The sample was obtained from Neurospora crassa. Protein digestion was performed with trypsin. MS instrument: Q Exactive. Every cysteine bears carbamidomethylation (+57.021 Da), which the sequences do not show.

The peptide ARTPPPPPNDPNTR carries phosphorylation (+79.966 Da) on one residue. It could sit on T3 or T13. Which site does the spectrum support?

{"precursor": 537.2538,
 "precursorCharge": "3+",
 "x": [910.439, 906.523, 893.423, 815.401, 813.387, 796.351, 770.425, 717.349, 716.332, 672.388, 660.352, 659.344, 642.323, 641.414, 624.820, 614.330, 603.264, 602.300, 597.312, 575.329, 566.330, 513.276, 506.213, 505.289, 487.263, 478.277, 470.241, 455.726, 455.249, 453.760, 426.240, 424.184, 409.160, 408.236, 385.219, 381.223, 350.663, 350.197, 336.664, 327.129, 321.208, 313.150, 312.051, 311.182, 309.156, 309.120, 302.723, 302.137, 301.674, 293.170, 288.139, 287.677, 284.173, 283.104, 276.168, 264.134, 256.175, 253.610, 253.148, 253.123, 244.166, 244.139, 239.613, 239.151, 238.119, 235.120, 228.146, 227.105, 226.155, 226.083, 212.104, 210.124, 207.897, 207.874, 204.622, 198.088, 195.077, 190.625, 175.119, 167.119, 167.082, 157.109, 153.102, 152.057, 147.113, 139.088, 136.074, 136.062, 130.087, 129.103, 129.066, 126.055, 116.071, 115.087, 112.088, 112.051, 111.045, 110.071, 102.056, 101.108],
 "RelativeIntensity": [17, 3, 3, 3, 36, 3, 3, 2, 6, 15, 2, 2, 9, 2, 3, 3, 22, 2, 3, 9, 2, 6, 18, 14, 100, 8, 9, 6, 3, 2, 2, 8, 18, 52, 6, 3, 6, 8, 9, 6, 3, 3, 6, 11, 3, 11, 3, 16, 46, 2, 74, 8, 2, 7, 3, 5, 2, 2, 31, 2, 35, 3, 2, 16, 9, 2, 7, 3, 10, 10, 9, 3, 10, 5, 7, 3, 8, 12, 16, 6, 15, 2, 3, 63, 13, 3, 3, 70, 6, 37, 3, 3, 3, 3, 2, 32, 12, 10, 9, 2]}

T3 fits y4+ at 487.263, b5+ at 603.264 and y7+ at 813.387; the alternative, T13, fails to. The residue carrying it is T3: ART(+79.97)PPPPPNDPNTR.

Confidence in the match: 99%
Identified fragments:
- imm. R-NH3, 112.088
- y1-H2O+, 157.109
- y1+, 175.119
- b4-H3PO4++, 204.622
- internal PN, 212.104
- b2+, 228.146
- b5-H3PO4++, 253.148
- b4++, 253.610
- y2+, 276.168
- b6-H3PO4++, 301.674
- b5++, 302.137
- internal PPN, 309.156
- b3-H3PO4+, 311.182
- internal PNT, 313.150
- internal PND, 327.129
- b7-H3PO4++, 350.197
- b6++, 350.663
- b4-H3PO4+, 408.236
- b3+, 409.160
- internal PPND, 424.184
- y8++, 455.726
- y4-NH3+, 470.241
- y4+, 487.263
- b5-H3PO4+, 505.289
- b4+, 506.213
- b5+, 603.264
- y6+, 716.332
- y7+, 813.387
- y8+, 910.439